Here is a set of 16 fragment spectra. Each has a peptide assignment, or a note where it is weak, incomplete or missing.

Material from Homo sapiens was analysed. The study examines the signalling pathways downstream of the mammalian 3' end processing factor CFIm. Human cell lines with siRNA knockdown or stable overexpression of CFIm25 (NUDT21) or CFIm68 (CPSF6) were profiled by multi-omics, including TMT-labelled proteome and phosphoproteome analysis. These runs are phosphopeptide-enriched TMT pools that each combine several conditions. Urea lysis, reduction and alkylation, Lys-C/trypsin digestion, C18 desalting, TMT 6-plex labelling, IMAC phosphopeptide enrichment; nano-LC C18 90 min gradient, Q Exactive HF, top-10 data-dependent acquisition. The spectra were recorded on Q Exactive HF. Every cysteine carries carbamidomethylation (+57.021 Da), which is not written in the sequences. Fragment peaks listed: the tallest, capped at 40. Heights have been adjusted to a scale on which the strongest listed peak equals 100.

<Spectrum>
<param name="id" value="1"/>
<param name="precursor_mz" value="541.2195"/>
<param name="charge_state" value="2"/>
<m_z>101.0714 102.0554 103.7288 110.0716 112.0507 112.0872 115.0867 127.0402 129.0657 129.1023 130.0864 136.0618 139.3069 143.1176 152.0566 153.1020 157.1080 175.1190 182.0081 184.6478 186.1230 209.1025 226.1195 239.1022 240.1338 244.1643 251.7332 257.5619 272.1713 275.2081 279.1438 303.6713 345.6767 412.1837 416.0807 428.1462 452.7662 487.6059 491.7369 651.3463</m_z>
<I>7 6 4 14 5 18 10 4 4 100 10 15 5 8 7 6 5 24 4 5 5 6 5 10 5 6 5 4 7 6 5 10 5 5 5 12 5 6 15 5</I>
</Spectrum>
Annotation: no ion series assigned
Match: none found

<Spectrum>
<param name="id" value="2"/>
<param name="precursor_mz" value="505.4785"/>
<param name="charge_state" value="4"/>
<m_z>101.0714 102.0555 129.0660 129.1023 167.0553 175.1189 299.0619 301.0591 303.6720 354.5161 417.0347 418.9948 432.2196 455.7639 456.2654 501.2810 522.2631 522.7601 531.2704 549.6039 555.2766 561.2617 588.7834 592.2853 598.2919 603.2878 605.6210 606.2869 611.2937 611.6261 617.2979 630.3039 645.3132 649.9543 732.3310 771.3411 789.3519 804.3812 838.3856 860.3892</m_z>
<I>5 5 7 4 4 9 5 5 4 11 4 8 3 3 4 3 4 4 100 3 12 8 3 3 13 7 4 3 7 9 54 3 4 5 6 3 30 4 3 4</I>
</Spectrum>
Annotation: no ion series assigned
Match: unassigned

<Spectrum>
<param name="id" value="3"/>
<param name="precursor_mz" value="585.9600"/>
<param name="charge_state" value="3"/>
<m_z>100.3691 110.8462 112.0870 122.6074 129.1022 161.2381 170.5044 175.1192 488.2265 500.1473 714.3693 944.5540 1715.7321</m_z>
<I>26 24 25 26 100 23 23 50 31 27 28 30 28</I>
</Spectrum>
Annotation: no ion series assigned
Match: unknown

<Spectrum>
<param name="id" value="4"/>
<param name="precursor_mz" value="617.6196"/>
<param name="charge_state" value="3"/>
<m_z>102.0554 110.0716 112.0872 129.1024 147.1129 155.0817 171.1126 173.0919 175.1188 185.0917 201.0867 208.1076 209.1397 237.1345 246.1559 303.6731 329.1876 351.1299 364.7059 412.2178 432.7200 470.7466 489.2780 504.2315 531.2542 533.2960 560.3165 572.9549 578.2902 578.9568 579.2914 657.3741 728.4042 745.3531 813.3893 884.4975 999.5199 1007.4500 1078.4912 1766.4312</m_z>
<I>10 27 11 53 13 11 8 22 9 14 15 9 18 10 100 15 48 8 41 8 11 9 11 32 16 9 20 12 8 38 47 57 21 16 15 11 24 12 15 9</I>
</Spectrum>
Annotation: no ion series assigned
Match: none found

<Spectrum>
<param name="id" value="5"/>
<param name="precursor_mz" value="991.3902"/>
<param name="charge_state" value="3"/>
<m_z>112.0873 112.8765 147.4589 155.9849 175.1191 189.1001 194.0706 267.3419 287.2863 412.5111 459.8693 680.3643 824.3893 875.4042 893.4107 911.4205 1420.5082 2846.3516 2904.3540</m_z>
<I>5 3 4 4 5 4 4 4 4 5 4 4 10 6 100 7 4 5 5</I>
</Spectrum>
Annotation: no ion series assigned
Match: unidentified

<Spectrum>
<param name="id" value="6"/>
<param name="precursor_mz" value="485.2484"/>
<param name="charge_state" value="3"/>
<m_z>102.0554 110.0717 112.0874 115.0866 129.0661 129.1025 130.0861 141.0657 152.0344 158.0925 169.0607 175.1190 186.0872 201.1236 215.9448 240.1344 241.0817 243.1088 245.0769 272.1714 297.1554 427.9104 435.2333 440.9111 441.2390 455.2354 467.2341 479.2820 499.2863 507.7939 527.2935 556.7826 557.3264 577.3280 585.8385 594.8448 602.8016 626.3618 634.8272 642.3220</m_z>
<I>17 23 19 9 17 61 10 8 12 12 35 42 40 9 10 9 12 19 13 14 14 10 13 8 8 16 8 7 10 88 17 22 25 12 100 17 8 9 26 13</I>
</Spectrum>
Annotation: no ion series assigned
Match: no confident match

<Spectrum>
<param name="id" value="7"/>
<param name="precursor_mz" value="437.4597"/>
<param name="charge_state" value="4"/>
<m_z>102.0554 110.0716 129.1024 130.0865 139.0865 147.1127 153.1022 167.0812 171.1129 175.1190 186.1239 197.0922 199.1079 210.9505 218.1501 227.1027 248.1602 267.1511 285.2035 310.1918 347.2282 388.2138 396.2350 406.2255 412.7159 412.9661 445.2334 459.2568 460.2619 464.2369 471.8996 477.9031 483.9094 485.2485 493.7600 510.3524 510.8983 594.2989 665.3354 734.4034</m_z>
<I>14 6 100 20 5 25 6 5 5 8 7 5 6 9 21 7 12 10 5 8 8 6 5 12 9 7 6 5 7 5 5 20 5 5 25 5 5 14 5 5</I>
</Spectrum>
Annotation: no ion series assigned
Match: no confident match

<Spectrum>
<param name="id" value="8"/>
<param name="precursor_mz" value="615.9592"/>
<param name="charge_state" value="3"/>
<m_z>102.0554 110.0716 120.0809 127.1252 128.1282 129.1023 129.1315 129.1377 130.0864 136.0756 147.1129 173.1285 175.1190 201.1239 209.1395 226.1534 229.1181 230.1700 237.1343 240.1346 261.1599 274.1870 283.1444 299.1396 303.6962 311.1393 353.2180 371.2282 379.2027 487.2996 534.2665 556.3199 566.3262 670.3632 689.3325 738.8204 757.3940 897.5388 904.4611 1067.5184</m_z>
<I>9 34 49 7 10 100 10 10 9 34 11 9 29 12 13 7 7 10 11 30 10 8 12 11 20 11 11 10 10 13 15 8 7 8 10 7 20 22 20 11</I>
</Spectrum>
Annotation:
ion	m/z
y1 +R	175.1190
y4 +PSK	487.2996
b3 +EKI	371.2282
y5-H3PO4	556.3199
y6-H3PO4	670.3632
y7-H3PO4	757.3940
y7-H3PO4²⁺	379.2027
y8-H3PO4	904.4611
y9-H3PO4	1067.5184
y9-H3PO4²⁺	534.2665
y11-H3PO4²⁺	689.3325
b2-H2O	240.1346
b3-H2O	353.2180
a1	102.0554
int IF	261.1599
int FY-CO	283.1444
int FY	311.1393
F immonium	120.0809
Y immonium	136.0756
Match: EKIFYYFSNS[Phospho]PSKR
Reliability: secure

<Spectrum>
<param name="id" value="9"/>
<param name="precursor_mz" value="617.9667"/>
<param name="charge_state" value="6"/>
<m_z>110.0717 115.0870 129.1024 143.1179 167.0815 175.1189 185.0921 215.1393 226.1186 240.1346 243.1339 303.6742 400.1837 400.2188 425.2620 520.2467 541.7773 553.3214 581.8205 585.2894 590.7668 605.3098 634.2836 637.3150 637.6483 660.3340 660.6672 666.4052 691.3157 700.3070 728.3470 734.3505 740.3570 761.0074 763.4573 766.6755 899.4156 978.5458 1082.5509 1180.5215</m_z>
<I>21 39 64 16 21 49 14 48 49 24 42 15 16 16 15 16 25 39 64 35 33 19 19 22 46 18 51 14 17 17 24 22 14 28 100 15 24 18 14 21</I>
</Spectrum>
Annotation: no ion series assigned
Match: unidentified

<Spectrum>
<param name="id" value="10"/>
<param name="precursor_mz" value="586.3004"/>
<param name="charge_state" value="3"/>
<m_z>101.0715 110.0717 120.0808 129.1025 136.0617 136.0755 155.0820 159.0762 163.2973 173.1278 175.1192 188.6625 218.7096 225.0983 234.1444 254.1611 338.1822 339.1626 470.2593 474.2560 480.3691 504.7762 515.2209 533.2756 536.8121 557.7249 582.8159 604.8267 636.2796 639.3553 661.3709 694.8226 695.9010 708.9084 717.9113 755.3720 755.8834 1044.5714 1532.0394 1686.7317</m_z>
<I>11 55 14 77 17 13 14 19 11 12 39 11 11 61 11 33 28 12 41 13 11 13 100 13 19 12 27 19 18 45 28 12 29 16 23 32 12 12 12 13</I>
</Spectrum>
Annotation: no ion series assigned
Match: none found

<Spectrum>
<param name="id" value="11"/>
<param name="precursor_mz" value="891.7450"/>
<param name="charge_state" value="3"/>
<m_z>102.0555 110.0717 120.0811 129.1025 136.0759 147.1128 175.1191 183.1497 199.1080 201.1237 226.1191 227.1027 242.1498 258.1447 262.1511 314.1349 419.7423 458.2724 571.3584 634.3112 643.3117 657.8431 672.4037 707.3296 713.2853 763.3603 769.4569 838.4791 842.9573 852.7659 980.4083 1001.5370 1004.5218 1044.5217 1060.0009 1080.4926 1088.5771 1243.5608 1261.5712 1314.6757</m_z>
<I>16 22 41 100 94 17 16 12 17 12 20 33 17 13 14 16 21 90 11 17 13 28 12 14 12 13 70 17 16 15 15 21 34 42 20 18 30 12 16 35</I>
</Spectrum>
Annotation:
ion	m/z
y1 +R	175.1191
y2 +S	262.1511
y4 +PV	458.2724
y5 +L	571.3584
y6 +T	672.4037
y7 +P	769.4569
b6	763.3603
b10	1261.5712
y8-H3PO4	838.4791
y8-H3PO4²⁺	419.7423
y9-H3PO4	1001.5370
y10-H3PO4	1088.5771
y12-H3PO4	1314.6757
y12-H3PO4²⁺	657.8431
b2-NH3	226.1191
b9-H2O	1080.4926
b10-H2O	1243.5608
int PT	199.1080
int PE	227.1027
int PES	314.1349
E immonium	102.0555
F immonium	120.0811
Y immonium	136.0759
Match: KNEVYETFSYPESYS[Phospho]PTLPVSR
Reliability: secure

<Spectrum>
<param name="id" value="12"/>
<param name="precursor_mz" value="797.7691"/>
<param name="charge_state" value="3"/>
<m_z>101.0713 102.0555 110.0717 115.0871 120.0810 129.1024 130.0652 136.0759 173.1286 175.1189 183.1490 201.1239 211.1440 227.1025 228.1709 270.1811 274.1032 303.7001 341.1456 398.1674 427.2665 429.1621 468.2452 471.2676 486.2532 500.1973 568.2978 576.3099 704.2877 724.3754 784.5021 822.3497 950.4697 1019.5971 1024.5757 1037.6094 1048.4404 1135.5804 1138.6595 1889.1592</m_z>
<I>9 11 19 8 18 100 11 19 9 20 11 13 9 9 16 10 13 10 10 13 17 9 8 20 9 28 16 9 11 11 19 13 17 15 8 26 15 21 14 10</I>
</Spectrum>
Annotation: no ion series assigned
Match: unassigned

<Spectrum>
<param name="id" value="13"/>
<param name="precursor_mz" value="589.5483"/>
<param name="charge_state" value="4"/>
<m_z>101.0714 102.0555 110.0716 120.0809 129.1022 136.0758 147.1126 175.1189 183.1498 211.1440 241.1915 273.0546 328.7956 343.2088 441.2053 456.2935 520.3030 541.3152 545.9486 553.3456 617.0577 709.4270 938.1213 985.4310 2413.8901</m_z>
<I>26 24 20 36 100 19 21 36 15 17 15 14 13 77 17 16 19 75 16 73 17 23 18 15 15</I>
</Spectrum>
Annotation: no ion series assigned
Match: no peptide assigned

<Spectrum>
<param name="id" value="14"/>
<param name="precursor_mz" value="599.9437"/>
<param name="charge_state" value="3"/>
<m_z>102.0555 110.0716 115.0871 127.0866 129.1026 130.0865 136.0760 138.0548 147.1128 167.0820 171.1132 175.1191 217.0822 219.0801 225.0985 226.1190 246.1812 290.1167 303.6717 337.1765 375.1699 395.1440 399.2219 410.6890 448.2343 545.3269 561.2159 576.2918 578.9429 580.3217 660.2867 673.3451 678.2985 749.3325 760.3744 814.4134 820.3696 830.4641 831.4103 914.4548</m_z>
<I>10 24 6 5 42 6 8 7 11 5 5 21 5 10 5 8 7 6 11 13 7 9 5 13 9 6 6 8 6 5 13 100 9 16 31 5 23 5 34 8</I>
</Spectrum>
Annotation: no ion series assigned
Match: none found

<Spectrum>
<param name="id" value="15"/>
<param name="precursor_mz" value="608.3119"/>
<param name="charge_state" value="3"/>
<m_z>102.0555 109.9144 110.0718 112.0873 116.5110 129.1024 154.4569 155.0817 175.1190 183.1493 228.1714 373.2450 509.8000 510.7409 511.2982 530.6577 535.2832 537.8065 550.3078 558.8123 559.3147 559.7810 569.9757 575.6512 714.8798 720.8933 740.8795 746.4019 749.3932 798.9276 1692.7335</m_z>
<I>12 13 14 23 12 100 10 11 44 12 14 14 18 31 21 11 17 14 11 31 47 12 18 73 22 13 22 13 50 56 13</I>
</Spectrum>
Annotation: no ion series assigned
Match: no reliable match

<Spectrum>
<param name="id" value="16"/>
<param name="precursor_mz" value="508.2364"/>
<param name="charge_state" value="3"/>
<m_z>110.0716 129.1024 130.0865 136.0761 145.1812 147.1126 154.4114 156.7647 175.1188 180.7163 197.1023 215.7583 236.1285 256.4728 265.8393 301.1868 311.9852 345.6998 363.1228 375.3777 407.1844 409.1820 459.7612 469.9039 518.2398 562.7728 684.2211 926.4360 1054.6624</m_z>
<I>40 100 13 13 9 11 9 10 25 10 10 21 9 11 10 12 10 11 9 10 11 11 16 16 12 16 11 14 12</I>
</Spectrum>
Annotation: no ion series assigned
Match: no confident match